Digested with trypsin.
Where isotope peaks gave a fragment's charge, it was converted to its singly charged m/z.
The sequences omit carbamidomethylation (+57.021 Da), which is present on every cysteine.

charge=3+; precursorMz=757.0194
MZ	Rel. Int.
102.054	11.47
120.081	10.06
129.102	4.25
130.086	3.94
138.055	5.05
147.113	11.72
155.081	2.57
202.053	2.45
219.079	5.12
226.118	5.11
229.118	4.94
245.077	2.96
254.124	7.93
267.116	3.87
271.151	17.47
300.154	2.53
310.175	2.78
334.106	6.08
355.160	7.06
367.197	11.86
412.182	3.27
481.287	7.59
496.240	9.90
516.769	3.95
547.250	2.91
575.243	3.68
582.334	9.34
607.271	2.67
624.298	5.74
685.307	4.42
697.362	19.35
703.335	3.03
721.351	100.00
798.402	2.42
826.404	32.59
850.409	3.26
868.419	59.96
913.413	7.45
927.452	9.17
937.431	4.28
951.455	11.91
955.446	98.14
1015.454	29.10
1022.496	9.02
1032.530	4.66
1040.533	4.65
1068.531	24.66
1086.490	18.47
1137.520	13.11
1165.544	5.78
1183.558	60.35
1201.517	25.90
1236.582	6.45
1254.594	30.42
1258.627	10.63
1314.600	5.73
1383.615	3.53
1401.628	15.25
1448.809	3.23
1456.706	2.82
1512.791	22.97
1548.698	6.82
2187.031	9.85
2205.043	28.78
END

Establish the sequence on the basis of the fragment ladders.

The precursor at m/z 757.0194, charge 3+, has a neutral mass of 2268.036 Da.

y fragments, read from the C-terminus, starting with one water and one proton (19.018):
y1 147.113: +128.095 = K
y2 310.175: +163.062 = Y
y3 367.197: +57.022 = G
y4 496.240: +129.043 = E
y5 624.298: +128.058 = Q
y6 721.351: +97.053 = P
y7 868.419: +147.068 = F
y8 1015.454: +147.035 = M(+15.99)
y9 1086.490: +71.036 = A
y10 1201.517: +115.027 = D
y11 1314.600: +113.083 = L/I
MH+ - last y ion: 954.44 = a gap that this step does not resolve

Stepping through the b ions from the N-terminus, beginning from a proton (1.007):
b2 271.151: +270.144 = a gap that could be N + R
b4 481.287: +210.136 = a gap that could be L/I + P
b5 582.334: +101.047 = T
b6 697.362: +115.028 = D
b7 826.404: +129.042 = E
b8 955.446: +129.042 = E
b9 1068.531: +113.085 = L/I
b10 1183.558: +115.027 = D
b11 1254.594: +71.036 = A
b12 1401.628: +147.034 = M(+15.99)
b13 1548.698: +147.070 = F

Together the steps give <270.144><210.136>TDEELDAM[+15.9949]FPQEGYK, with each open stretch written as its mass. Read L as L or I.

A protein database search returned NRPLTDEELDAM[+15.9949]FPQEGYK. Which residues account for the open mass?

270.144 Da is NR, whose residues add up to 270.144.
210.136 Da is PL, whose residues add up to 210.137.
The peptide's calculated mass is 2268.037 Da.

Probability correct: 99%
Peak annotations: 721.35 is y6; 955.45 is b8; 1183.56 is b10; 868.42 is y7; 826.40 is b7; 1254.59 is b11; 1015.45 is y8; 1201.52 is y10; 1068.53 is b9; 697.36 is b6; 1086.49 is y9; 271.15 is b2; 1401.63 is b12; 1137.52 is y10-CH4SO; 951.46 is y8-CH4SO; 367.20 is y3; 147.11 is y1; 102.05 is imm E; 120.08 is imm F; 496.24 is y4; 582.33 is b5; 927.45 is a8; 1022.50 is y9-CH4SO; 254.12 is b2-NH3; 481.29 is b4; 355.16 is internal PQE; 1548.70 is b13; 1236.58 is b11-H2O; 334.11 is internal DAM[+15.9949]; 1165.54 is b10-H2O; 624.30 is y5; 1314.60 is y11; 219.08 is internal AM[+15.9949]; 226.12 is internal PQ; 229.12 is internal LD; 1040.53 is a9; 685.31 is internal PLTDEE; 937.43 is b8-H2O; 129.10 is y1-H2O; 130.09 is y1-NH3; 575.24 is internal PQEGY; 1383.62 is b12-H2O; 412.18 is internal PQEG; 850.41 is y7-H2O; 703.34 is y6-H2O; 245.08 is internal DE; 310.18 is y2; 607.27 is y5-NH3; 300.15 is internal LDA